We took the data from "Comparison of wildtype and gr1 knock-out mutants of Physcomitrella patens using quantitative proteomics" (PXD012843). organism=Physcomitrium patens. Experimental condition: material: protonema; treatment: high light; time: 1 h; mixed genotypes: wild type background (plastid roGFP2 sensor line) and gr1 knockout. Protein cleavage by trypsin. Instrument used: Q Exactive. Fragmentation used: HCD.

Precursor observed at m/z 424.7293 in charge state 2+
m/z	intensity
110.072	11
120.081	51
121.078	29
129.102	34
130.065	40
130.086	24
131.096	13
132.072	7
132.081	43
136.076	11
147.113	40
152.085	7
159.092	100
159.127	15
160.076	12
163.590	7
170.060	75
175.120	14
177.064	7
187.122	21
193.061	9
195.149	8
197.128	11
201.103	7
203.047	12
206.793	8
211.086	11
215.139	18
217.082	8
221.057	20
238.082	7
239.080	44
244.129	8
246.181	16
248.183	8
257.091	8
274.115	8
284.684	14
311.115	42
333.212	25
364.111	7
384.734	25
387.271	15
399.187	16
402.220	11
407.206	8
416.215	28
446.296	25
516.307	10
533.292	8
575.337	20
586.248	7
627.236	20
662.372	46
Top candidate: WSEISVK
Probability: 99%
PTMs: none; Chemical formula: C39H61N9O12; Error: +0.1 ppm; Intensity explained: 35%; Cleavages seen: 6 of 6; Organism: Physcomitrium patens; Measured neutral mass: 847.444 Da; Order taken from the database: none
Peak labels:
110.072	11	?
120.081	51	?
121.078	29	?
129.102	34	y1-H2O
130.065	40	?
130.086	24	y1-NH3
131.096	13	?
132.072	7	?
132.081	43	?
136.076	11	?
147.113	40	y1
152.085	7	?
159.092	100	Imm-W
159.127	15	?
160.076	12	?
163.590	7	?
170.060	75	?
175.120	14	?
177.064	7	?
187.122	21	?
193.061	9	?
195.149	8	?
197.128	11	?
201.103	7	?
203.047	12	?
206.793	8	?
211.086	11	?
215.139	18	y4-NH3^2
217.082	8	?
221.057	20	?
238.082	7	?
239.080	44	?
244.129	8	?
246.181	16	y2
248.183	8	?
257.091	8	?
274.115	8	b2
284.684	14	?
311.115	42	?
333.212	25	y3
364.111	7	?
384.734	25	?
387.271	15	?
399.187	16	?
402.220	11	?
407.206	8	?
416.215	28	prec-NH3^2
446.296	25	y4
516.307	10	?
533.292	8	?
575.337	20	y5
586.248	7	?
627.236	20	?
662.372	46	y6